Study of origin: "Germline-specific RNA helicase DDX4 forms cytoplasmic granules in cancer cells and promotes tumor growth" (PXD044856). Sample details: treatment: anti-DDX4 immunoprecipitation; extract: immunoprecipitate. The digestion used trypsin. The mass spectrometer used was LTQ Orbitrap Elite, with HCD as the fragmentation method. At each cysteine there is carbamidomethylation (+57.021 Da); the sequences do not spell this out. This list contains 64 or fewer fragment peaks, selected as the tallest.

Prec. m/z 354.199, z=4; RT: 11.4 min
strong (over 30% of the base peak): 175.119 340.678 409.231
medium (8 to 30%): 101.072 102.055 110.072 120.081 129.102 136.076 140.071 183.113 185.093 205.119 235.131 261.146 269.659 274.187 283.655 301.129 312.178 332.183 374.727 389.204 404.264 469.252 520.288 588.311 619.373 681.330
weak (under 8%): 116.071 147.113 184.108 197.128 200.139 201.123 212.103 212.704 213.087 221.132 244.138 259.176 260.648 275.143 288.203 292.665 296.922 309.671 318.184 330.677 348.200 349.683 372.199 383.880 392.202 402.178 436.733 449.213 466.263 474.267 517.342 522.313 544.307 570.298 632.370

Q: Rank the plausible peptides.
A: QTPSRQPPLPHR
Certainty: almost certain, 99%

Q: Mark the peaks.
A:
175.119 → y1
312.178 → y2
409.231 → y3
205.119 → y3++
522.313 → y4
619.373 → y5
544.307 → y9++
296.922 → y10++++
570.298 → b5
349.683 → b6++
392.202 → y3-NH3
212.103 → b2-H2O
213.087 → b2-NH3
681.330 → b6-NH3
340.678 → b6-H2O++
389.204 → b7-H2O++
101.072 → a1
185.093 → PS internal
348.200 → LPH internal
372.199 → SRQ internal
469.252 → PSRQ internal
110.072 → H immonium